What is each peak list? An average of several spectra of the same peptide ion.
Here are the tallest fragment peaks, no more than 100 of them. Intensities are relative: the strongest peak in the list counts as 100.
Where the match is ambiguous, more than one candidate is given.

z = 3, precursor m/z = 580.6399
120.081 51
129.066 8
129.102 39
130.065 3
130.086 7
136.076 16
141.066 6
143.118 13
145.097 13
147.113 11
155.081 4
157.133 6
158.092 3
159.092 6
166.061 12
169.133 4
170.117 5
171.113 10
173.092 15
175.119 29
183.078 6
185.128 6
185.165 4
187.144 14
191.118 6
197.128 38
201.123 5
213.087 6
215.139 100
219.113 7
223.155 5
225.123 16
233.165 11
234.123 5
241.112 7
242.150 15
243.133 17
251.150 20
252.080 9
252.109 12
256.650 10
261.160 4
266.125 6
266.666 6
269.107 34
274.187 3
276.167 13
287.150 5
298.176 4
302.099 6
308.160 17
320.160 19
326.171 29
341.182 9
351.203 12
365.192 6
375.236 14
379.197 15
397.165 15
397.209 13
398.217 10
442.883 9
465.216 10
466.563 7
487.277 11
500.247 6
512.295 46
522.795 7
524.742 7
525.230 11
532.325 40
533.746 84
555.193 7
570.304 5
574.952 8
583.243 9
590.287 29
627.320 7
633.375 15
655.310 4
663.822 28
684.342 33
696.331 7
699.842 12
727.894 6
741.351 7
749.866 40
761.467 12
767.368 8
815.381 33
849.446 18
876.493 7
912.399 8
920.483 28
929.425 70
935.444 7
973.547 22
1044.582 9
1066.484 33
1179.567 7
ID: MHQWIAPDKTPFLR, probability 99%
PTMs: none | Calculated monoisotopic mass: 1738.8977 Da | Explained intensity: 21% | Bond coverage: 10 of 13 | Order not shown by the fragments: M1-H2, P11-L13
Ion assignments: 175.119: y1 | 532.325: y4 | 266.666: y4++ | 633.375: y5 | 761.467: y6 | 876.493: y7 | 973.547: y8 | 487.277: y8++ | 1044.582: y9 | 522.795: y9++ | 269.107: b2 | 397.165: b3 | 583.243: b4 | 696.331: b5 | 767.368: b6 | 158.092: y1-NH3 | 727.894: y12-NH3++ | 241.112: a2 | 341.182: PDK internal | 397.209: IAPD internal | 120.081: immonium F | 159.092: immonium W

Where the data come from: In terms of species, the sample is from Escherichia coli. Dissociation method: HCD.